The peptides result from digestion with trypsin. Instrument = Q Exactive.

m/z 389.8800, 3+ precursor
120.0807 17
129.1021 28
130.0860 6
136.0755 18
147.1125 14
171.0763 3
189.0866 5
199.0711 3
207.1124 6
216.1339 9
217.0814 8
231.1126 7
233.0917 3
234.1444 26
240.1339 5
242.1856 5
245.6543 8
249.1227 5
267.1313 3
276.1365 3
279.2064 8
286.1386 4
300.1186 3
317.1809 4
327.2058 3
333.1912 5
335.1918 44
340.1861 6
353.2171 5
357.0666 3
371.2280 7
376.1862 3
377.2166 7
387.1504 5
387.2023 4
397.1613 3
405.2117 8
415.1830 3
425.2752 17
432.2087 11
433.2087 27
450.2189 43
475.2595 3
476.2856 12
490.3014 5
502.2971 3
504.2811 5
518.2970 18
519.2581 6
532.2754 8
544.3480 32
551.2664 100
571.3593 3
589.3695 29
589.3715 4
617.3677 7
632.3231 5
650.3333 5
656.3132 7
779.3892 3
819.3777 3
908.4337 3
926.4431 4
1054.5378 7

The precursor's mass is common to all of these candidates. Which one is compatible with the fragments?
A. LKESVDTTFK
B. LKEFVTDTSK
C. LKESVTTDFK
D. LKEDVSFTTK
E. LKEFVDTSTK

LKEFVTDTSK, candidate B. The b and y ions that match come to 6 for A, 13 for B, 5 for C, 5 for D and 11 for E.

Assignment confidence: 0.99
Peaks accounted for:
120.0807: imm. F
129.1021: y1-H2O
130.0860: y1-NH3
147.1125: y1
171.0763: internal-TS-H2O
189.0866: internal-TS
199.0711: internal-TD-H2O
216.1339: y2-H2O
217.0814: internal-TD
234.1444: y2
242.1856: b2
267.1313: y5-H2O^2+
276.1365: y5^2+
317.1809: y3-H2O
335.1918: y3
353.2171: b3-H2O
371.2280: b3
376.1862: internal-EFV
387.2023: internal-KEF-H2O
405.2117: internal-KEF
432.2087: y4-H2O
450.2189: y4
490.3014: a4
504.2811: internal-KEFV
518.2970: b4
519.2581: y9-NH3^2+
551.2664: y5
589.3695: a5
617.3677: b5
632.3231: y6-H2O
650.3333: y6
779.3892: y7-H2O
908.4337: y8-H2O
926.4431: y8
1054.5378: y9